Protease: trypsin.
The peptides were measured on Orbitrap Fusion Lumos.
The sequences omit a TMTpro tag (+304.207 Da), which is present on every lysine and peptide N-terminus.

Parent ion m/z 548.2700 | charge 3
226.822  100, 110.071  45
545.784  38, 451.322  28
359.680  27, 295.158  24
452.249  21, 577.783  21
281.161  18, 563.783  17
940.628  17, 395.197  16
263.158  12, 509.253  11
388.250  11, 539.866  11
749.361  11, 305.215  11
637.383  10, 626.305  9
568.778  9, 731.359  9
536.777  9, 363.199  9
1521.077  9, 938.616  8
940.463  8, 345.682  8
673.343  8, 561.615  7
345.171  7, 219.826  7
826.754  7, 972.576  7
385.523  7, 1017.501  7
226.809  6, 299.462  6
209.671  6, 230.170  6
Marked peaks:
ion	m/z
y5	626.305
b1	452.249
b2^2	295.158
b3^2	359.680
b4^2	395.197
b6	1017.501
b6^2	509.253
b7^2	577.783
b10^2	731.359
b7-H2O^2	568.778
imm(H)	110.071
tag ion	305.215
Top hit: M(ox)HEALN(deam)HHVAY (0.98)
Mods: oxidation on M1 and deamidation on N6; Elemental formula: C66[13C]7H108N18[15N]2O21S; Precursor error: -0.8 ppm; Bond coverage: 7 of 10; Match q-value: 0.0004; Residues the ladder does not order: L5-N6, H8-A10